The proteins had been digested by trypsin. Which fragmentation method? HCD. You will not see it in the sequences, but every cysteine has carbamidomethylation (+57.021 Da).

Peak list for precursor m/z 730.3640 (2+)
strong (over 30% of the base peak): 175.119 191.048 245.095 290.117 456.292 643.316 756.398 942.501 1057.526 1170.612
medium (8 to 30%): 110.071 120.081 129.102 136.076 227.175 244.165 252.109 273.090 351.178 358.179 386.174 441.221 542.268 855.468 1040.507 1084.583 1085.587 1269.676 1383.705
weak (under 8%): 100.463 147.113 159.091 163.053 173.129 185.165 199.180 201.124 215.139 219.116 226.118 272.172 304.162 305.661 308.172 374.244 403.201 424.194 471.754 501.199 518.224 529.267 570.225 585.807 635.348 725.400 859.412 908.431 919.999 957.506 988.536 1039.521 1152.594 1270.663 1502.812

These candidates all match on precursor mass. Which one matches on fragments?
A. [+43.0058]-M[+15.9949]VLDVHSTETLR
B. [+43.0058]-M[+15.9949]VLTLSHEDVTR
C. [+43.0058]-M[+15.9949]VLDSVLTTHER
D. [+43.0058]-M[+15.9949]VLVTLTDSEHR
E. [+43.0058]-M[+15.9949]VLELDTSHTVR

Candidate C: [+43.0058]-M[+15.9949]VLDSVLTTHER. Matched b and y ion counts: 14 for A, 11 for B, 19 for C, 12 for D and 11 for E.

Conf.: 90%
Ions assigned:
110.071,imm. H
163.053,a1
175.119,y1
191.048,b1
215.139,int(LT)
226.118,b2-CH4SO
290.117,b2
304.162,y2
403.201,b3
424.194,y3-NH3
441.221,y3
471.754,y8 2+
518.224,b4
529.267,y9 2+
542.268,y4
585.807,y10 2+
635.348,y11 2+
643.316,y5
756.398,y6
855.468,y7
942.501,y8
1039.521,y9-H2O
1040.507,y9-NH3
1057.526,y9
1152.594,y10-H2O
1170.612,y10
1269.676,y11